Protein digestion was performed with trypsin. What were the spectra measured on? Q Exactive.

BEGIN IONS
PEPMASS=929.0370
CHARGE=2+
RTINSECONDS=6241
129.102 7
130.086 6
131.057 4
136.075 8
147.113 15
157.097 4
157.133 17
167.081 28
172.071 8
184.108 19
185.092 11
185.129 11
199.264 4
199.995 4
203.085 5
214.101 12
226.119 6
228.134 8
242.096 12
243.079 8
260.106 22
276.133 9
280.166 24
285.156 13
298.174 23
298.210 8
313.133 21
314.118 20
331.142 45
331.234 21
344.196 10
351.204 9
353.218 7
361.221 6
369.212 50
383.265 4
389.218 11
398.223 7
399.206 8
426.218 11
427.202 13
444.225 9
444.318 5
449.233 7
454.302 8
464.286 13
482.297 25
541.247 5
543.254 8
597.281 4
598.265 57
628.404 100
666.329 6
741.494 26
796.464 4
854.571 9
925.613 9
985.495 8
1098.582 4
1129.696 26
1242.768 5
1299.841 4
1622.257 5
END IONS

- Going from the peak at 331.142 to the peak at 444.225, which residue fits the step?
  For a gap of 113.083, the match is leucine or isoleucine (L/I), with residue mass 113.084.

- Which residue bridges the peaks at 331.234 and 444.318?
  A residue mass of 113.084, that of leucine or isoleucine (L/I), matches the observed gap of 113.084.

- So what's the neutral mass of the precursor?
  Neutral mass = 2 × (m/z − 1.00728) = 1856.059 Da.

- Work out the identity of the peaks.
  y6 (628.404), b6-NH3 (598.265), int PSIA (369.212), b3 (331.142), int PS-H2O (167.081), y7 (741.494), y11 (1129.696), int PSIAI (482.297), int LPS-H2O (280.166), int LPS (298.174), b2 (260.106), y3 (331.234), b3-H2O (313.133), b3-NH3 (314.118), int AL-CO (157.133), y1 (147.113), b4-NH3 (427.202), int LNG (285.156), b2-H2O (242.096), int PS (185.092), int LGFA (389.218), int AL (185.129), b4-H2O (426.218), int GFA (276.133), y8 (854.571), y9 (925.613), b4 (444.225), int LN (228.134), int AIL (298.210), b10-H2O (985.495), b2-NH3 (243.079), y9-H2O²⁺ (454.302), int NG (172.071), y1-H2O (129.102), y1-NH3 (130.086), int MA (203.085), y12 (1242.768), y4 (444.318), b5-NH3 (541.247), b11-H2O (1098.582), b6-H2O (597.281), int PS-CO (157.097)

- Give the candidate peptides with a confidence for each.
  QMALNGLGFAILPSIAIK
Est. probability: 0.99

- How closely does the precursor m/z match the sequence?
  The error is 0.0 ppm, given a calculated m/z of 929.0370.

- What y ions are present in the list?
  y1, y3, y4, y6, y7, y8, y9, y11 and y12.

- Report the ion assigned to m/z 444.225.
  Ion: b4. m/z: 444.225. Corresponds to the first 4 residues (QMAL), charge 1+.

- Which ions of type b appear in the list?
  b2, b3 and b4.